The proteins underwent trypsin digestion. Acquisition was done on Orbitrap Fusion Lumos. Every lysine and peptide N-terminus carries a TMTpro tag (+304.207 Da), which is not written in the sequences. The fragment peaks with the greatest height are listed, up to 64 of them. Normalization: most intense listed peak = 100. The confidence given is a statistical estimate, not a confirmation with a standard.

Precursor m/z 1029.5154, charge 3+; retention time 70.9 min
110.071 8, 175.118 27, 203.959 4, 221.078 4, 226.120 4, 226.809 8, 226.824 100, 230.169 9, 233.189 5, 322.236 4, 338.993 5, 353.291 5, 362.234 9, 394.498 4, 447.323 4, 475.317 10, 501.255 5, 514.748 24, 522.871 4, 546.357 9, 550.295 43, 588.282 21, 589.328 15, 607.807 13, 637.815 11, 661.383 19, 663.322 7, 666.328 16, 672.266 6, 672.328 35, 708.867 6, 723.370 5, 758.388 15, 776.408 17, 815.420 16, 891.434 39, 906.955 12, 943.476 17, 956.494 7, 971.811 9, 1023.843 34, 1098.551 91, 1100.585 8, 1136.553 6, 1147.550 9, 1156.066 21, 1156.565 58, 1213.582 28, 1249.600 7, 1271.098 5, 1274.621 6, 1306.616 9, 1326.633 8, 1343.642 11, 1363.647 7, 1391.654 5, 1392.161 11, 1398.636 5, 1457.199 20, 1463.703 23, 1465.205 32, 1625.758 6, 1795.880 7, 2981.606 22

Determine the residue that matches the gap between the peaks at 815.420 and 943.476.
Difference 128.056, in line with glutamine (Q) (residue mass 128.059).

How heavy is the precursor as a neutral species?
The m/z less the proton mass (1.00728), all multiplied by 3, is 3085.524 Da.

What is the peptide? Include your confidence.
{"GLADDDHFVGLAIDEDRQPELTAER": 0.99}

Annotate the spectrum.
* 110.071 = Imm-H
* 175.118 = y1
* 226.120 = internal QP
* 362.234 = b1
* 447.323 = a2
* 475.317 = b2
* 514.748 = b7^2
* 546.357 = b3
* 550.295 = y9^2
* 588.282 = b8^2
* 589.328 = y5
* 607.807 = y10^2
* 637.815 = b9^2
* 661.383 = b4
* 663.322 = y11-H2O^2
* 666.328 = b10^2
* 672.328 = y11^2
* 758.388 = b12^2
* 776.408 = b5
* 815.420 = y7
* 891.434 = b6
* 906.955 = y16^2
* 943.476 = y8
* 956.494 = y17^2
* 1023.843 = prec-NH3^3
* 1098.551 = y19^2
* 1136.553 = b18^2
* 1147.550 = y20-NH3^2
* 1156.066 = y20^2
* 1213.582 = y21^2
* 1249.600 = b20^2
* 1271.098 = y22^2
* 1274.621 = b9
* 1306.616 = y23^2
* 1326.633 = y11-NH3
* 1343.642 = y11
* 1625.758 = y14-NH3
* 1795.880 = y16-NH3

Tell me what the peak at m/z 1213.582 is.
For m/z 1213.582, the assignment is y21^2: the last 21 residues (DDHFVGLAIDEDRQPELTAER), charge 2+.

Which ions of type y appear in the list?
y1, y5, y7, y8, y9, y10, y11, y16, y17, y19, y20, y21, y22 and y23.

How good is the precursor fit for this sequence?
That is an error of -1.1 ppm, since the calculated m/z is 1029.5165.